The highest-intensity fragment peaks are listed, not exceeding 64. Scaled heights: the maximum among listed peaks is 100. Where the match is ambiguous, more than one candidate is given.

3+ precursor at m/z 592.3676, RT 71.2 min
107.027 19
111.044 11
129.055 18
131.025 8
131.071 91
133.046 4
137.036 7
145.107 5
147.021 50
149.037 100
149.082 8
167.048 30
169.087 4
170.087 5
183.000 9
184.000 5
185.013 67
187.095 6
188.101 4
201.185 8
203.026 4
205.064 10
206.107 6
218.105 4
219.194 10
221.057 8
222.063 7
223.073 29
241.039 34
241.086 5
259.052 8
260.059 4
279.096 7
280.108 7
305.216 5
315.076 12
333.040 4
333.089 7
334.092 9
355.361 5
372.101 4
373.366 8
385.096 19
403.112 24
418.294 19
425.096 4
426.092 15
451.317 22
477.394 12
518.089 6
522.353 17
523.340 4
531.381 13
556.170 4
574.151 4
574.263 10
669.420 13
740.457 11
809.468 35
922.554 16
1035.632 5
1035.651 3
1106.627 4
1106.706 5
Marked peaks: b4 (809.468) | y1 (451.317) | b1 (418.294) | y2 (522.353) | b5 (922.554) | y3 (669.420) | b2 (531.381) | y4 (740.457) | b6 (1035.632)
Peptide call: [+304.2054]-ILYDILAFAK[+304.2054] (prob. 99%)
Formula: C72[13C]14H139N17[15N]2O20
Calculated mass: 1774.0854 Da
Precursor mass error: -2.5 ppm
Source protein: DnaJ homolog subfamily C member 10 (DNAJC10, Q8IXB1)
Protein positions: 439-448
Taxon: Homo sapiens
Neutral mass: 1774.081 Da

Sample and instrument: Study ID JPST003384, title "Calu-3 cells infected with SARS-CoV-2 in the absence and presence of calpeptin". Sample organism: Homo sapiens. Sample details: strain: Calu-3; material: cells. Cleavage enzyme: trypsin. The mass spectrometer used for acquisition was TripleTOF 5600.